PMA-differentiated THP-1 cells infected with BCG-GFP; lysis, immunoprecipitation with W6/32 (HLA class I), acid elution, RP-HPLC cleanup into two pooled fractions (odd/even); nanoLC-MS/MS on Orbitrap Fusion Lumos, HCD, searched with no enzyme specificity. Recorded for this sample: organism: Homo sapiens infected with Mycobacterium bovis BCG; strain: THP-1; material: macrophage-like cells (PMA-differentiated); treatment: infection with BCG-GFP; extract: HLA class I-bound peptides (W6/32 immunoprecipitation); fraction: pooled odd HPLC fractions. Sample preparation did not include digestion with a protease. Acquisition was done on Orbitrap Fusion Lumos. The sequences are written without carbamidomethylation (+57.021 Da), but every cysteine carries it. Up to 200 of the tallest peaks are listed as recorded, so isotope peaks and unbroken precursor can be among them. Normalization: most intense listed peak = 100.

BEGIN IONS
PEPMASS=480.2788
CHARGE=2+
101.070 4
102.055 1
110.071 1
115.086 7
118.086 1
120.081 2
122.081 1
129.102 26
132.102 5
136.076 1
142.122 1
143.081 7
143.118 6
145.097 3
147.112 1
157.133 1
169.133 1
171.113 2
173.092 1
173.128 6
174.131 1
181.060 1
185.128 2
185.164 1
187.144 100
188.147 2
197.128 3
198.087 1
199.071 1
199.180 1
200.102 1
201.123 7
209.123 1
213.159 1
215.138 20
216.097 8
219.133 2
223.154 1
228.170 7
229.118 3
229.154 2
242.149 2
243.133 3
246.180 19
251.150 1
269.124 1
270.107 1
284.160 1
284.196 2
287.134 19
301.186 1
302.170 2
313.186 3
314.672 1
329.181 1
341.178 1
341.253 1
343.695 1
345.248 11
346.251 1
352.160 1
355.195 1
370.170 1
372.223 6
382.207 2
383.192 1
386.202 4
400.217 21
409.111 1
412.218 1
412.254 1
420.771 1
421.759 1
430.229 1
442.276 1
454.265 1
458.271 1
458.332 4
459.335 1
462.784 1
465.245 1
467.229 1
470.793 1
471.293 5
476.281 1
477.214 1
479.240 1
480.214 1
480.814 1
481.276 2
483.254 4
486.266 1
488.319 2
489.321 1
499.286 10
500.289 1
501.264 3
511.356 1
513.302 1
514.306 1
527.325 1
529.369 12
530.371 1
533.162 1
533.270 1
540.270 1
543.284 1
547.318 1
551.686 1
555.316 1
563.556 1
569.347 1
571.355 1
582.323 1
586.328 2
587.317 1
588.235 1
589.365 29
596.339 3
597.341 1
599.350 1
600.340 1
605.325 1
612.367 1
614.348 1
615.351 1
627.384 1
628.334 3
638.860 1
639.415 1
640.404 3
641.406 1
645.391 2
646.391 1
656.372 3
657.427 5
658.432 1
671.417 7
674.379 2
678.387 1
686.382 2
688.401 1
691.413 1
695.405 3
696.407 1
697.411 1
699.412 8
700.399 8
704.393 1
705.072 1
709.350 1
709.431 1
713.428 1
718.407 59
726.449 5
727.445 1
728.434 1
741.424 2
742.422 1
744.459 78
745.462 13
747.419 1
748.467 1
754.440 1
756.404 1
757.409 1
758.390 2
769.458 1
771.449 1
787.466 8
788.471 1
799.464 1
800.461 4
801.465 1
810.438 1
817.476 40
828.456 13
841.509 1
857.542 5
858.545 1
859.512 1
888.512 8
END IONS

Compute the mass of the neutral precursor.
Using (m/z − 1.00728) × 2, the mass is 958.543 Da.

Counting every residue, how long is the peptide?
The peptide is 9 residues long.

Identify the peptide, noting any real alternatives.
AAVETRLSL - 99%

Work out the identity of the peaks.
132.102 y1 | 219.133 y2 | 488.319 y4 | 589.365 y5 | 718.407 y6 | 817.476 y7 | 888.512 y8 | 143.081 b2 | 242.149 b3 | 628.334 b6 | 314.672 b6++ | 741.424 b7 | 828.456 b8 | 201.123 y2-H2O | 471.293 y4-NH3 | 571.355 y5-H2O | 700.399 y6-H2O | 799.464 y7-H2O | 810.438 b8-H2O | 115.086 a2 | 600.340 a6 | 713.428 a7 | 800.461 a8 | 458.271 int. TRLS | 486.266 int. VETR | 102.055 imm(E) | 489.321 y4 isotope | 742.422 b7 isotope | 801.465 a8 isotope